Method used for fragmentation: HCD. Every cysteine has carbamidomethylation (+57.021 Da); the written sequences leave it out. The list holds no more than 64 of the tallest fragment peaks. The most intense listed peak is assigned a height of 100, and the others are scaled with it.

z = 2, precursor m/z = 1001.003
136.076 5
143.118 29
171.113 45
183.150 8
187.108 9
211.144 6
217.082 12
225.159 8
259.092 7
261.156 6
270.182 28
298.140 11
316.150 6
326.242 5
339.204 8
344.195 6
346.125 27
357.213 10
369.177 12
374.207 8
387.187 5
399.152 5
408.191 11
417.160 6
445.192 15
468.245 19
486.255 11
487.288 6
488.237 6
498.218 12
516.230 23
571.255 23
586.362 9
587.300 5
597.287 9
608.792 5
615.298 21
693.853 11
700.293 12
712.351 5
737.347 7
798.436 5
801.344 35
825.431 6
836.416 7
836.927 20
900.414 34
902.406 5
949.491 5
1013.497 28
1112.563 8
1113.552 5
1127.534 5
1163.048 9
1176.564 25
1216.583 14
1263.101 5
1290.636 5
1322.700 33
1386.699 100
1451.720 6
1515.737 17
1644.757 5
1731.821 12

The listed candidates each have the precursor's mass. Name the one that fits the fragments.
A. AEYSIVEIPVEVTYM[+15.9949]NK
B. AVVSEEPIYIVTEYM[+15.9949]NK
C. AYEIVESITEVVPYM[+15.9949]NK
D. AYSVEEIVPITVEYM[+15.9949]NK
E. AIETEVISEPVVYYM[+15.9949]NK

Selected: B, AVVSEEPIYIVTEYM[+15.9949]NK.

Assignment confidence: high, 99%
Matched peaks: 261.156: y2 | 408.191: y3 | 571.255: y4 | 700.293: y5 | 801.344: y6 | 900.414: y7 | 1013.497: y8 | 1176.564: y9 | 1386.699: y11 | 693.853: y11(2+) | 1515.737: y12 | 1731.821: y14 | 171.113: b2 | 270.182: b3 | 357.213: b4 | 486.255: b5 | 615.298: b6 | 712.351: b7 | 825.431: b8 | 344.195: y3-CH4SO | 737.347: y6-CH4SO | 836.416: y7-CH4SO | 1112.563: y9-CH4SO | 1322.700: y11-CH4SO | 339.204: b4-H2O | 468.245: b5-H2O | 597.287: b6-H2O | 143.118: a2 | 587.300: a6 | 183.150: PI-CO internal | 187.108: VS internal | 211.144: PI internal | 217.082: SE internal | 259.092: EE internal | 298.140: VSE-H2O internal | 316.150: VSE internal | 346.125: SEE internal | 374.207: PIY internal | 445.192: VSEE internal | 487.288: PIYI internal | 586.362: PIYIV internal | 136.076: imm. Y